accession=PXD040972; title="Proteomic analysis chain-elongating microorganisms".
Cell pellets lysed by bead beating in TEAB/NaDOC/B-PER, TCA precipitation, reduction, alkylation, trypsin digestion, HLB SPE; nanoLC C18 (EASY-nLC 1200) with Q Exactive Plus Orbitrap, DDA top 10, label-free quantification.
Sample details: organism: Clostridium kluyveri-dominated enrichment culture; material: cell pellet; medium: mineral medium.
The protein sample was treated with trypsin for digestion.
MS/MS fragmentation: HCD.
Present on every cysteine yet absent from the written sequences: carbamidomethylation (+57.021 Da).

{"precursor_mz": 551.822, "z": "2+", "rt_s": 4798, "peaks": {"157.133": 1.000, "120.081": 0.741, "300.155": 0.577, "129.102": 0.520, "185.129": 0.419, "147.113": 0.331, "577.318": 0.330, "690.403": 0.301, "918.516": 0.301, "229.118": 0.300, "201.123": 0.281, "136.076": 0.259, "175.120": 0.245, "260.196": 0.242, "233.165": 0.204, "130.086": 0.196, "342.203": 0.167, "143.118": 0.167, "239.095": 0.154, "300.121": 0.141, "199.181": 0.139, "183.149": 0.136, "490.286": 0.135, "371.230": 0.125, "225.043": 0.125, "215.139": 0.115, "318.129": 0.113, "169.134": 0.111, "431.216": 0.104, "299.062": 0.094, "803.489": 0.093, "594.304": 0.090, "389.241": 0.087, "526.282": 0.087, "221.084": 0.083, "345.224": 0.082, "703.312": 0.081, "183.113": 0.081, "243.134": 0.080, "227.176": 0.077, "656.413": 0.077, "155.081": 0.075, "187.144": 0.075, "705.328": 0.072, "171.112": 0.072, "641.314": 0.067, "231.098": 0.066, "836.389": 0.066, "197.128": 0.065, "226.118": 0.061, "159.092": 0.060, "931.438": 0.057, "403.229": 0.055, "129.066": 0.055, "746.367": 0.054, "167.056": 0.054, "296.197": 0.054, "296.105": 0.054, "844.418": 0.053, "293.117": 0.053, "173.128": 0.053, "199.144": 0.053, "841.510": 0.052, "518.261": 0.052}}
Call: ALDLLSTEIK (prob. 0.99)
Chemical formula: C49H87N11O17
Calculated monoisotopic mass: 1101.6281 Da
Intensity explained: 50%
Backbone bonds with an ion: 8 of 9
Neutral mass: 1101.629 Da
Peak assignments: {"157.133": "a2", "300.155": "b3", "129.102": "y1-H2O", "185.129": "b2", "147.113": "y1", "577.318": "y5", "690.403": "y6", "918.516": "y8", "260.196": "y2", "130.086": "y1-NH3", "342.203": "internal LDL", "300.121": "internal STE-H2O", "490.286": "y4", "371.230": "y3-H2O", "318.129": "internal STE", "431.216": "internal LSTE", "803.489": "y7", "389.241": "y3"}